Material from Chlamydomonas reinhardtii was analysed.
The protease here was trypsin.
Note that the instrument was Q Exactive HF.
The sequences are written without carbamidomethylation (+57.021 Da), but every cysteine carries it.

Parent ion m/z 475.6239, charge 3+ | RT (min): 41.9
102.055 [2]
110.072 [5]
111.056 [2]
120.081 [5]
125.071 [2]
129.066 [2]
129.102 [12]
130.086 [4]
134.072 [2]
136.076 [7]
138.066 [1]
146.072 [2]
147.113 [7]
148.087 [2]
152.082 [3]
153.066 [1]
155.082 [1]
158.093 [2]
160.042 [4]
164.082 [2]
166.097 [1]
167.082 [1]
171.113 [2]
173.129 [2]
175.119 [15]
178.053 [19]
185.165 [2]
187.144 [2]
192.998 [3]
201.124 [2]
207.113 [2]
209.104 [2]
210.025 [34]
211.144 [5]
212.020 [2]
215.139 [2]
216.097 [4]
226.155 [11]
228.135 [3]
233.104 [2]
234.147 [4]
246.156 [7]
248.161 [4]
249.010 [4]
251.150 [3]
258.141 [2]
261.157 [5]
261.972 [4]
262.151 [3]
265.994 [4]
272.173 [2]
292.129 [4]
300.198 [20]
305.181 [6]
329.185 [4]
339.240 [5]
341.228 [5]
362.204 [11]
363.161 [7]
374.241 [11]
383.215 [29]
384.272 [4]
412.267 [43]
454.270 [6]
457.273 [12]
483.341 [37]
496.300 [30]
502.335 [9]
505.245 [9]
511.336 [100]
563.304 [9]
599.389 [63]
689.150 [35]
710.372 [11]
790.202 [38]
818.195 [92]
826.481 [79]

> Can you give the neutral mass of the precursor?
1423.850 Da, where the mass equals 3 times (m/z − 1.00728).

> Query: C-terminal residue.
K, that is, lysine.

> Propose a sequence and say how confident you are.
#1 RLAAVISDPKLNK, very strong, 99%

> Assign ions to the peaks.
129.102 -> y1-H2O, 130.086 -> y1-NH3, 147.113 -> y1, 261.157 -> y2, 300.198 -> y5++, 339.240 -> int PKL, 341.228 -> b3, 374.241 -> y3, 384.272 -> a4, 412.267 -> b4, 454.270 -> int DPKL, 483.341 -> a5, 502.335 -> y4, 511.336 -> b5, 599.389 -> y5, 826.481 -> b8